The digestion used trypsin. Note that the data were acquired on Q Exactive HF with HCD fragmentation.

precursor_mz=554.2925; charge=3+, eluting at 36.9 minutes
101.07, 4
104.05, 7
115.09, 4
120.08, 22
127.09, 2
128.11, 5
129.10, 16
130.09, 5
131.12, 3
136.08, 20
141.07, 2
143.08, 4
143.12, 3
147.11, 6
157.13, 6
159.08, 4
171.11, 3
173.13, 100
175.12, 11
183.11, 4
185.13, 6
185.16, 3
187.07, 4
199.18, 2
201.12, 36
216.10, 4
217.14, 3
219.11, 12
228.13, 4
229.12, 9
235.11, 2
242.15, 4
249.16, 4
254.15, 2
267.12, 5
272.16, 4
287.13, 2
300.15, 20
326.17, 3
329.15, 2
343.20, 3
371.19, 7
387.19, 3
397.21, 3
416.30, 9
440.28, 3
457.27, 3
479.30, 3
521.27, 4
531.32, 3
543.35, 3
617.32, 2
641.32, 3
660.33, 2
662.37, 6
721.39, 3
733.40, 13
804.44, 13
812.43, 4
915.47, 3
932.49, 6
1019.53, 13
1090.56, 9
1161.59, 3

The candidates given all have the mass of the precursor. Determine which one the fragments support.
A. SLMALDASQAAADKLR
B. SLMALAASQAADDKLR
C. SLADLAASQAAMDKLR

It's C: SLADLAASQAAMDKLR.

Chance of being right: 0.99
Identified fragments: a2 (173.13), b2 (201.12), int LAD (300.15), y6 (733.40), y7 (804.44), y9 (1019.53), y1 (175.12), y10 (1090.56), int DL (229.12), y3 (416.30), int ADLA (371.19), imm M (104.05), y8 (932.49), y5 (662.37), int LA-CO (157.13), int LA (185.13), imm Q (101.07), int AA-CO (115.09), b3 (272.16), int AA (143.08), b2-H2O (183.11), int SQ (216.10), int AS (159.08), int AD (187.07), y11 (1161.59), b4 (387.19), int LAAS (343.20), y4 (531.32), y8-NH3 (915.47), b3-H2O (254.15), int AS-H2O (141.07), int ASQ (287.13)